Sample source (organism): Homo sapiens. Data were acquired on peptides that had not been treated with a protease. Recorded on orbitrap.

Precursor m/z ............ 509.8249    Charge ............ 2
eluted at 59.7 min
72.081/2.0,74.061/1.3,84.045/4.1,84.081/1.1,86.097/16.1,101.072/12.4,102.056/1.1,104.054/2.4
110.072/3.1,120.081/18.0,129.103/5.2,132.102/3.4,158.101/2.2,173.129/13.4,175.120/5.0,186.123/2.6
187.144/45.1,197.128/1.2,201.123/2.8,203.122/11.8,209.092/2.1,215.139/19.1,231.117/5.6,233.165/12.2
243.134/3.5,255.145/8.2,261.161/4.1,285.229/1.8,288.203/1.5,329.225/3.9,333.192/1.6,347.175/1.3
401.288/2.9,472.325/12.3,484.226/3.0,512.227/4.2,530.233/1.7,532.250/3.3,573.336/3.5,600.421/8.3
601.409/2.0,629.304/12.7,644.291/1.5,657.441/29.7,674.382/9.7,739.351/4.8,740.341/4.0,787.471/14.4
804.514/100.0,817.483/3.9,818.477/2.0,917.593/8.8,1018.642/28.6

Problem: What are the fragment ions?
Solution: 74.061 is a1, 84.081 is immonium K-NH3, 86.097 is immonium L/I, 120.081 is immonium F, 175.120 is y1, 186.123 is internal GK, 187.144 is a2, 197.128 is b2-H2O, 215.139 is b2, 233.165 is internal LF-CO, 261.161 is internal LF, 288.203 is y2, 329.225 is y6++, 333.192 is internal FGK, 401.288 is y3, 472.325 is y4, 600.421 is y5, 657.441 is y6, 804.514 is y7, 917.593 is y8, 1018.642 is precursor

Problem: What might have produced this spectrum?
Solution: TLFGKAILR
Probability: 99%

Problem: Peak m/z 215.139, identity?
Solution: The ion at m/z 215.139 is b2, corresponding to the first 2 residues (TL), charge 1+.

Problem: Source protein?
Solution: Sphingosine-1-phosphate phosphatase 1 (SGPP1, Q9BX95), residues 360 to 368.

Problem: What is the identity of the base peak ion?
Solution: Identity of m/z 804.514: y7 - the last 7 residues (FGKAILR), charge 1+.

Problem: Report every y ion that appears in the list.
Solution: y1, y2, y3, y4, y5, y6, y7 and y8.